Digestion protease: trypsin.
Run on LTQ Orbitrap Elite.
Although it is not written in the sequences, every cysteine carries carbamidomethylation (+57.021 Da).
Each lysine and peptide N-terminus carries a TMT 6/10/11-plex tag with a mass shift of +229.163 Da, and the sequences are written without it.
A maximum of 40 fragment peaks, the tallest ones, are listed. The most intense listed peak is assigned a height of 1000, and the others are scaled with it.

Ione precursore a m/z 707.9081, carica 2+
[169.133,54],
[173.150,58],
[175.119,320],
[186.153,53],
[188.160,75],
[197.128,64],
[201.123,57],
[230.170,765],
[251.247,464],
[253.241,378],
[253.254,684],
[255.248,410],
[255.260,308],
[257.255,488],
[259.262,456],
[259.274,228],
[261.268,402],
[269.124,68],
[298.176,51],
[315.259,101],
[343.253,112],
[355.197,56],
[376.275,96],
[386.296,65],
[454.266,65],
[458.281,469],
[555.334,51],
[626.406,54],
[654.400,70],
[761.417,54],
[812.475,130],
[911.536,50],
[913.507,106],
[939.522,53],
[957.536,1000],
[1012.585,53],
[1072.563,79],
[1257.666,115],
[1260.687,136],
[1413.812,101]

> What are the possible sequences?
* LDPVTGVTVER	99%

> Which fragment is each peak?
- 957.536: y9
- 230.170: whole tag
- 458.281: b2
- 175.119: y1
- 812.475: b6
- 343.253: b1
- 315.259: a1
- 1072.563: y10
- 654.400: b4
- 454.266: internal PVTGV
- 355.197: internal PVTG
- 626.406: a4
- 761.417: y7
- 1012.585: b8
- 939.522: y9-18
- 555.334: b3
- 298.176: internal PVT
- 911.536: b7

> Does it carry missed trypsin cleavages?
Missed cleavages: none.